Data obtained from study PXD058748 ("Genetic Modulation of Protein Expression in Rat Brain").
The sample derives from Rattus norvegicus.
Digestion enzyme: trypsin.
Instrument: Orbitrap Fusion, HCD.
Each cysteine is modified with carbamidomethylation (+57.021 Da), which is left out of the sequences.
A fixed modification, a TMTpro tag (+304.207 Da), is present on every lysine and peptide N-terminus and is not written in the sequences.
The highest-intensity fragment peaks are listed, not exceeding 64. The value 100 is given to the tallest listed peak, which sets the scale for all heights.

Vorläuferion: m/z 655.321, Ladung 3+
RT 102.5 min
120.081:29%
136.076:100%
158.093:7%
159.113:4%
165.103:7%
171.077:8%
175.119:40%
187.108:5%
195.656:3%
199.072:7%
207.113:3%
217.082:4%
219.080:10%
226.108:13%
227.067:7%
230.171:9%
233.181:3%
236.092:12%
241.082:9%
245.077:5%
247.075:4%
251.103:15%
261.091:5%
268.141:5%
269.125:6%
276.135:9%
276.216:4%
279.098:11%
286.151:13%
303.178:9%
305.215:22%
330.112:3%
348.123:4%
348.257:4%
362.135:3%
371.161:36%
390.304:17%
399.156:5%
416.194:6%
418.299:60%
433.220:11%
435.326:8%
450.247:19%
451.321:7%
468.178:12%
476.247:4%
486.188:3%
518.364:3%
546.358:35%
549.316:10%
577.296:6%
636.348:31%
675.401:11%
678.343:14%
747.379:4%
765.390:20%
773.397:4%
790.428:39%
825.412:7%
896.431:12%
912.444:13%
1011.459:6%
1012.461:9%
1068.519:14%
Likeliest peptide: LQEDYDMESVFQR - high
Modifications: only the fixed ones | Formula: C79[13C]7H131N19[15N]2O29S | Explained intensity: 73% | Bond coverage: 12 of 12 | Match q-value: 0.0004 | From protein: Serpin family B member 9 (Serpinb9, A0A8I6A0T8) | Location: 296-308 | Species: Rattus norvegicus
Ion assignments: 120.081 F immonium | 136.076 Y immonium | 158.093 y1-NH3 | 159.113 int SV-CO | 175.119 y1 | 187.108 int SV | 199.072 int ES-H2O | 217.082 int ES | 219.080 int DM-CO | 227.067 int ED-H2O | 245.077 int ED | 247.075 int DM | 251.103 int DY-CO | 261.091 int ME | 276.135 int FQ | 279.098 int DY | 286.151 y2-NH3 | 303.178 y2 | 305.215 cleaved tag | 330.112 int MES-H2O | 348.123 int MES | 390.304 a1 | 418.299 b1 | 433.220 y3-NH3 | 450.247 y3 | 518.364 a2 | 546.358 b2 | 549.316 y4 | 636.348 y5 | 675.401 b3 | 747.379 y6-H2O | 765.390 y6 | 773.397 b4-NH3 | 790.428 b4 | 896.431 y7 | 1011.459 y8 | 1068.519 b6